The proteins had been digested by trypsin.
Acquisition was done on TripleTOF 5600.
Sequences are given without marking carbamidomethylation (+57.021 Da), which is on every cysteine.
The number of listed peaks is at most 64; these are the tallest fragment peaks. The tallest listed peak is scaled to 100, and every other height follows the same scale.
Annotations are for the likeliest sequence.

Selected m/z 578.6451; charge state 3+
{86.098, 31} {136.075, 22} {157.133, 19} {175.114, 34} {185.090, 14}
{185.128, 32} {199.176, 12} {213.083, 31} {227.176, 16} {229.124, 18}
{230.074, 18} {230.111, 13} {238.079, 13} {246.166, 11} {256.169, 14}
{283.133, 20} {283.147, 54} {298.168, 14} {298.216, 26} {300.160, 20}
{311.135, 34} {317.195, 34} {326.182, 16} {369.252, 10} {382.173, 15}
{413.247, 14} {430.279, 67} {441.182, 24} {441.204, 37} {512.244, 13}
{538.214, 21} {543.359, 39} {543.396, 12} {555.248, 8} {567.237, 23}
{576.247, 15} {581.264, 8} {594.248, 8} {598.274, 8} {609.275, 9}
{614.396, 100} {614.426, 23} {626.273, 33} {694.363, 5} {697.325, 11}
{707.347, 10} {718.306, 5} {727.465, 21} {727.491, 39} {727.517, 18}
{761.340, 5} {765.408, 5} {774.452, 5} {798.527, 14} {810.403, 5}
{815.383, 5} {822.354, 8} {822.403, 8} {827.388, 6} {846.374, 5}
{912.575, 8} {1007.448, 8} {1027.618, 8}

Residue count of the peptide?
16 residues long.

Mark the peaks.
317.195: y3, 430.279: y4, 543.359: y5, 614.396: y6, 727.491: y7, 798.527: y8, 912.575: y9, 311.135: b2, 382.173: b3, 594.248: b5, 707.347: b6, 822.354: b7, 1007.448: b9, 413.247: y4-NH3, 576.247: b5-H2O, 283.147: a2, 157.133: internal AI-CO, 185.128: internal AI, 227.176: internal LL, 369.252: internal AIAL, 86.098: immonium L/I, 136.075: immonium Y

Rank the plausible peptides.
YFAPDIDNAIALLAAR (confidence 99%)

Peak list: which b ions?
b2, b3, b5, b6, b7 and b9.